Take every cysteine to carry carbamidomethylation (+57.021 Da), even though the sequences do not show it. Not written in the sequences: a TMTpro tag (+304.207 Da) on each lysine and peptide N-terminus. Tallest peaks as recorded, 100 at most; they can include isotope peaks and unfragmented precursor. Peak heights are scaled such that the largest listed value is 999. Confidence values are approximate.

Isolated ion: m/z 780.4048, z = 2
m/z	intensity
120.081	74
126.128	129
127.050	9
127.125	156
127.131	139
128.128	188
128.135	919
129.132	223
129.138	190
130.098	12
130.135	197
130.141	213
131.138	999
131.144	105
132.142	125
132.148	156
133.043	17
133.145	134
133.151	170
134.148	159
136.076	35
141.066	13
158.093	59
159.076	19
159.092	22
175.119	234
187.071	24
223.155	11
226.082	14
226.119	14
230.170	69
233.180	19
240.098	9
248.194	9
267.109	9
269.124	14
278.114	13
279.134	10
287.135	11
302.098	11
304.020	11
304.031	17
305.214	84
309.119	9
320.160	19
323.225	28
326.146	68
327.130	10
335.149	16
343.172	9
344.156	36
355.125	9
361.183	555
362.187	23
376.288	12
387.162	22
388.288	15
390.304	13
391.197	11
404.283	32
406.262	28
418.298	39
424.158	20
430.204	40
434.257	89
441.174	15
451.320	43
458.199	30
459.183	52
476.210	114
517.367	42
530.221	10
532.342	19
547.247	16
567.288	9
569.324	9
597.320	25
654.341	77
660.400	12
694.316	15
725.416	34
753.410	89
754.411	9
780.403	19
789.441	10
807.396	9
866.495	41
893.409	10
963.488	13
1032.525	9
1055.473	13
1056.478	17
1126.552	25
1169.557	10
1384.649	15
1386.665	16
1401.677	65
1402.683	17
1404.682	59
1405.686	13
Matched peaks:
- 120.081: Imm-F
- 126.128: reporter
- 127.125: reporter
- 127.131: reporter
- 128.128: reporter
- 128.135: reporter
- 129.132: reporter
- 129.138: reporter
- 130.135: reporter
- 130.141: reporter
- 131.138: reporter
- 131.144: reporter
- 132.142: reporter
- 132.148: reporter
- 133.145: reporter
- 133.151: reporter
- 134.148: reporter
- 136.076: Imm-Y
- 158.093: y1-17
- 159.076: internal AN[+0.9840]-28
- 175.119: y1
- 187.071: internal AN[+0.9840]
- 287.135: y2-17
- 302.098: internal N[+0.9840]GE
- 305.214: intact tag
- 320.160: internal YGV
- 343.172: y3-18
- 344.156: y3-17
- 361.183: y3
- 362.187: y3+i
- 406.262: a1
- 434.257: b1
- 458.199: y4-18
- 459.183: y4-17
- 476.210: y4
- 530.221: y5-17
- 547.247: y5
- 569.324: a2
- 597.320: b2
- 654.341: b3
- 694.316: y6
- 725.416: a4
- 753.410: b4
- 754.411: b4+i
- 780.403: precursor^2
- 807.396: y7
- 866.495: b5
- 963.488: y9
- 1126.552: y10
Ranking: {"EYGVIFAN[+0.9840]GER": "99%"}
Modifications: deamidation on N8; Molecular formula: C64[13C]7H107N15[15N]2O22; Error: -0.1 ppm; Share of listed intensity explained: 86%; Cleavages seen: 9 of 10; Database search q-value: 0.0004; Observed mass: 1558.795 Da

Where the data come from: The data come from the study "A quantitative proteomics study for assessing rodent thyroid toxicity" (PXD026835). This one is from Rattus norvegicus. Protease used: trypsin. Mass spectrometer: Q Exactive HF. Fragmentation method: HCD.